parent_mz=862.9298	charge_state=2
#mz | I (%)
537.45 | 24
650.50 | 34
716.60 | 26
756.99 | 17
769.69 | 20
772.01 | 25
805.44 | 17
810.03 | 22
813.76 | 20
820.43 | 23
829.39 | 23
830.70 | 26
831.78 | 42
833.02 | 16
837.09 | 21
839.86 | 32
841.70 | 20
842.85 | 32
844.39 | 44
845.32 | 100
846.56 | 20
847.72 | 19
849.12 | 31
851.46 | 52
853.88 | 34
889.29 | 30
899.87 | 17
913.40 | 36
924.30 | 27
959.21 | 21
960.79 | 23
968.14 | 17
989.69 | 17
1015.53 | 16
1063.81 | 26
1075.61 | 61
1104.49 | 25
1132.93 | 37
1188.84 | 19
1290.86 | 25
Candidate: (-17.03)-QLAQLLDEDPALMER
Estimated confidence: 0.90
Other contenders: none close
Mods: cyclisation to pyroglutamate on the N-terminus; Matched intensity: 23%; Organism: Selaginella moellendorffii; Neutral mass: 1723.845 Da; Order not shown by the fragments: Q1-L5, D7-E8, P10-L12, M13-R15
Peak assignments: 1075.61 [y9] | 831.78 [y7] | 650.50 [b6] | 853.88 [prec-H2O^2+] | 716.60 [y6] | 1290.86 [b12] | 537.45 [b5] | 1188.84 [y10]

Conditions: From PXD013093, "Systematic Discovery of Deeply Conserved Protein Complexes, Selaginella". Source species: Selaginella moellendorffii. The sample: run type: fraction series; material: green tissue; extract: native protein extract, size exclusion chromatography; fraction: SEC fraction 04. For digestion, trypsin was used. The mass spectrometer used for acquisition was Orbitrap Fusion Lumos. The fragment scans are low resolution (about ±0.5 m/z).